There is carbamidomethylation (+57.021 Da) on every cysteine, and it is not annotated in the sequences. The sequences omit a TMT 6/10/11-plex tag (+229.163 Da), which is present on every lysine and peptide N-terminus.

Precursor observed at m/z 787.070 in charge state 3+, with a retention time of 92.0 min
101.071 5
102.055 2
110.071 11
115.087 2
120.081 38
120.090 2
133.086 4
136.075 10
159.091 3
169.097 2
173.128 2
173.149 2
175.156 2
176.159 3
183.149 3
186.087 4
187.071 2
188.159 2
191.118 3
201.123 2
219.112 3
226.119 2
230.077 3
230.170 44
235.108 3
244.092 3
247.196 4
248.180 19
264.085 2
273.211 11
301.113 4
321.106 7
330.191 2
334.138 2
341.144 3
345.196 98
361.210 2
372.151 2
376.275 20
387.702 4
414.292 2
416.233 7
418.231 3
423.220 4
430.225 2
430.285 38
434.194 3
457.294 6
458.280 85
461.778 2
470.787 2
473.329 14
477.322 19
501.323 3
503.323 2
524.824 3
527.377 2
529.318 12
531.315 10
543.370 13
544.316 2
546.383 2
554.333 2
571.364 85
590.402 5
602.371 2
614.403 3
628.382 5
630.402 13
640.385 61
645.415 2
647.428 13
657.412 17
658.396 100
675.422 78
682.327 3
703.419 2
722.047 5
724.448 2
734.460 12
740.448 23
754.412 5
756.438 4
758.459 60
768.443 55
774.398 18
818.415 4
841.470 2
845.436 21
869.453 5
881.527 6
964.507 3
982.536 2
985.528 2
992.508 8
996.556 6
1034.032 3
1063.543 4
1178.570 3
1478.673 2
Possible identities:
* MGIQDAFADNADFSGLTK (0.99)
Formula: C98[13C]8H165N23[15N]2O33S | Protein: Thyroxine-binding globulin (SERPINA7, Q9TT36) | Position in protein: 321-338 | Residues the ladder does not order: Q4-D5, N10-A11
Fragment assignments: 101.071 is Q immonium; 120.081 is F immonium; 230.170 is intact tag; 361.210 is b1; 376.275 is y1; 418.231 is b2; 477.322 is y2; 503.323 is a3; 531.315 is b3; 590.402 is y3; 630.402 is y4-NH3; 647.428 is y4; 734.460 is y5; 774.398 is b5; 845.436 is b6; 881.527 is y6; 964.507 is a7; 992.508 is b7; 996.556 is y7; 1063.543 is b8; 1178.570 is b9; 1478.673 is b12

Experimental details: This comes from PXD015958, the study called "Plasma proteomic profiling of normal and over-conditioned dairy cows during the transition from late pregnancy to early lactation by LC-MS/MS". Species: Bos taurus. Sample details: strain: Holstein; material: blood plasma. The proteins were cleaved with trypsin. Instrument used: Q Exactive Plus.